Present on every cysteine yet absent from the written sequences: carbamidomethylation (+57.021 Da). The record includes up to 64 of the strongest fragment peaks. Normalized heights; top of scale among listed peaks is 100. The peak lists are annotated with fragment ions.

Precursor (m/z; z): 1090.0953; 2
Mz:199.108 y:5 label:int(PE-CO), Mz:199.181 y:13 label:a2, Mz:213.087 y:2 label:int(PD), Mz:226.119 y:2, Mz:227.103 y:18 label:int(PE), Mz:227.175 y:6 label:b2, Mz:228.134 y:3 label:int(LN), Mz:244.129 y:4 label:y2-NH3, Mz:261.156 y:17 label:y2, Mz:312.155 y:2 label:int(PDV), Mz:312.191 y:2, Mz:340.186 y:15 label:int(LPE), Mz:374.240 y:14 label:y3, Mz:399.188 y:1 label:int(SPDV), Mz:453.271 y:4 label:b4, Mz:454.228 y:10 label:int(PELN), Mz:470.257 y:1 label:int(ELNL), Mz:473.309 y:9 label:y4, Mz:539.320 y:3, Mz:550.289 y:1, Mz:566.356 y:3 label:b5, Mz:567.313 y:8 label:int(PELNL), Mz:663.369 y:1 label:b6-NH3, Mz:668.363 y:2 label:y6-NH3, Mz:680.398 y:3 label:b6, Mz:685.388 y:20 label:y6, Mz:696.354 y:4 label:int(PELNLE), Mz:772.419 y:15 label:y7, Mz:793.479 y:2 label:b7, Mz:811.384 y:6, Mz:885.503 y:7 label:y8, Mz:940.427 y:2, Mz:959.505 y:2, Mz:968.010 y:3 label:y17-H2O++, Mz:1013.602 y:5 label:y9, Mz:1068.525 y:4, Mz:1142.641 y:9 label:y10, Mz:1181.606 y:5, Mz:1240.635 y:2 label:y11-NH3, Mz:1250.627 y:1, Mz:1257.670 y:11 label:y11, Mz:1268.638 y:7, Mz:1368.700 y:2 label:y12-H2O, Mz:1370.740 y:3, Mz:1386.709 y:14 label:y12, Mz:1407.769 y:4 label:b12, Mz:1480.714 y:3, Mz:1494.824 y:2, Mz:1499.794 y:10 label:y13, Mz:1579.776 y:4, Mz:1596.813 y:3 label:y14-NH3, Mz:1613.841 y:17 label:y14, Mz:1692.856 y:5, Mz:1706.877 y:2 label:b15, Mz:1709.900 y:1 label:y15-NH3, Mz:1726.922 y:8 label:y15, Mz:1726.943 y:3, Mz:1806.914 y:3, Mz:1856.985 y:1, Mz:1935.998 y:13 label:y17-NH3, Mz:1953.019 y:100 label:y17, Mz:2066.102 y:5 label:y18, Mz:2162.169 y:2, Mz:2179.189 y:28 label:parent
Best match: LLPELNLEDEKLSPDVLNK 99%
Elemental formula: C97H163N23O33
Theoretical neutral mass: 2178.1784 Da
Intensity explained: 87%
Bond coverage: 15 of 18
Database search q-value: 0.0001
Protein match: AAA family ATPase, CDC48 subfamily protein (cdc48-6, A0A060HU21)
Protein positions: 399-417
Organism: Nitrososphaera viennensis
Observed mass: 2178.176 Da
Residues the ladder does not order: P3-E4, P14-D15, N18-K19

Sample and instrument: The biological source of the sample is Nitrososphaera viennensis EN76. Conditions of this sample: strain: EN76; material: cells; treatment: copper limitation (TETA chelator); time: 13 days; extract: TRIzol protein extract. Protein digestion was performed with trypsin. Note that the instrument was Q Exactive Plus. Fragments with a clear isotope pattern were recalculated as singly charged ions.